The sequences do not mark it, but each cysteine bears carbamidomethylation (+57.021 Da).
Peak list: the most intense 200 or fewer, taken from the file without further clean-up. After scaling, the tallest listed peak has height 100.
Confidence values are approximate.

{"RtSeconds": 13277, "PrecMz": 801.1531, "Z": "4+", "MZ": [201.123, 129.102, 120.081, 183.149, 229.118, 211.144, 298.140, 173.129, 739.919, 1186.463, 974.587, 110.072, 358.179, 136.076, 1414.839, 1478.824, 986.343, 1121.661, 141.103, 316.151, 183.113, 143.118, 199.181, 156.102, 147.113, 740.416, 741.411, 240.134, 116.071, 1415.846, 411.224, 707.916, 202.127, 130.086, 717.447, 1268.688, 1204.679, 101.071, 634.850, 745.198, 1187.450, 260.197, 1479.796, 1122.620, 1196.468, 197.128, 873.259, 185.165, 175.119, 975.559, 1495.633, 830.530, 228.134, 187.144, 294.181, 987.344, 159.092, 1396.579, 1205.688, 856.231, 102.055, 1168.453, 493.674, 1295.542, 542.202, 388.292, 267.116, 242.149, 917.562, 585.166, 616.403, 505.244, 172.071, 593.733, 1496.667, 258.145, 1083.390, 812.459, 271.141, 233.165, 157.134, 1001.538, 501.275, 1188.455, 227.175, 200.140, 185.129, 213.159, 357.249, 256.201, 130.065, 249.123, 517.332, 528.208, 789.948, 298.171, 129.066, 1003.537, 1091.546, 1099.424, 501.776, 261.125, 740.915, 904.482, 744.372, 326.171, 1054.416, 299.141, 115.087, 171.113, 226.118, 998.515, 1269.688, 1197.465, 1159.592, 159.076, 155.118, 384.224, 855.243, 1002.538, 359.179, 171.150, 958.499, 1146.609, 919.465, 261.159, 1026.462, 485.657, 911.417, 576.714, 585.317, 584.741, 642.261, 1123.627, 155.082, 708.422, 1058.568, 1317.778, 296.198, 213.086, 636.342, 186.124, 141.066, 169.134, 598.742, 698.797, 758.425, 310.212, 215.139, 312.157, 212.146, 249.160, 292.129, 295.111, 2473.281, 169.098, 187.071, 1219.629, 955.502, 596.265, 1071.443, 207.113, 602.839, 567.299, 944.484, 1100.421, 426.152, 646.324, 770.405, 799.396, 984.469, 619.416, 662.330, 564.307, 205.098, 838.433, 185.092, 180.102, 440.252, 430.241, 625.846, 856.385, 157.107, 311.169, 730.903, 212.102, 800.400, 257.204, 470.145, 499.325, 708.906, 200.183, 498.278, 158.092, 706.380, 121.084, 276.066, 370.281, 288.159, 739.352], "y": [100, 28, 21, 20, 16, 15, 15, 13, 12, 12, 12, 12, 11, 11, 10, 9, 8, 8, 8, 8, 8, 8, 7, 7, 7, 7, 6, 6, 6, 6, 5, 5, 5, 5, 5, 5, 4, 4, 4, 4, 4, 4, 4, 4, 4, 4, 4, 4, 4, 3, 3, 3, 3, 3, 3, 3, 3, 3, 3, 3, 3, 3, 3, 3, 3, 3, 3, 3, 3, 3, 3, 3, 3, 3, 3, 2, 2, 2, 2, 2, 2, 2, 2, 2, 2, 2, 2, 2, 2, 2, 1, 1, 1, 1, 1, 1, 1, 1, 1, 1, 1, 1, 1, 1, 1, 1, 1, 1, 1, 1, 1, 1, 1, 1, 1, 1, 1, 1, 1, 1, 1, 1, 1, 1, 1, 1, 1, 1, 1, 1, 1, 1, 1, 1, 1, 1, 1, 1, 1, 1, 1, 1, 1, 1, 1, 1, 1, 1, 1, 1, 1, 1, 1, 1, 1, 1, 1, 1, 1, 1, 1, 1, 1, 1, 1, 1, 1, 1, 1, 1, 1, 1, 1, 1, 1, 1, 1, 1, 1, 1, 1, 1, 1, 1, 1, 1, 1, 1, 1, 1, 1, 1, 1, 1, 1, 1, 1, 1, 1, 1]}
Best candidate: DISILQCHGDCDPLVPLM[+15.9949]FGSLTVEKLK (near certain)
Elemental formula: C140H229N35O44S3
Backbone bonds with an ion: 14 of 27
Protein: Acyl-protein thioesterase 1 (LYPLA1, O75608)
Position in protein: 163-190
Species: Homo sapiens
Measured neutral mass: 3200.583 Da
Fragment matches: imm. Q 101.071, imm. E 102.055, imm. H 110.072, imm. F 120.081, imm. F isotope 121.084, y1-H2O 129.102, y1-NH3 130.086, y1 147.113, internal VP-CO 169.134, internal PL-CO 183.149, internal DP-CO 185.092, internal LV-CO 185.165, internal LT-CO 187.144, internal VP 197.128, internal IL-CO 199.181, internal IL-CO isotope 200.183, a2 201.123, a2 isotope 202.127, internal FG 205.098, internal PL 211.144, internal PL isotope 212.146, internal DP 213.086, internal LV 213.159, internal LT 215.139, internal IL 227.175, b2 229.118, internal EK-H2O 240.134, internal LQ 242.149, internal EK 258.145, y2 260.197, internal LM[+15.9949] 261.125, internal M[+15.9949]F-CO 267.116, internal DC 276.066, a3 288.159, internal FGS 292.129, internal M[+15.9949]F 295.111, b3-H2O 298.140, b3-H2O isotope 299.141, internal PLV 310.212, b3 316.151, internal DPL 326.171, internal PLM[+15.9949] 358.179, internal PLM[+15.9949] isotope 359.179, y3-H2O 370.281, y3 388.292, b4-H2O 411.224, internal QCH 426.152, internal CHGD 470.145, y4-H2O 499.325, internal PLM[+15.9949]F 505.244, y4 517.332, y5 616.403, y11-H2O++ 625.846, y11++ 634.850, y13-CH4SO++ 707.916, y13-CH4SO++ isotope 708.422, y6 717.447, y13-H2O++ 730.903, y13++ 739.919, y13++ isotope 740.416, y13++ 2nd isotope 740.915, y7 830.530, y8 917.562, y9 974.587, y10 1121.661, y11 1268.688, y11 isotope 1269.688, y12-CH4SO 1317.778, b12-H2O 1396.579, y13 1478.824

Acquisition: The sample was sourced from Homo sapiens. Enzyme used for proteolysis: trypsin. Fragmentation used: HCD.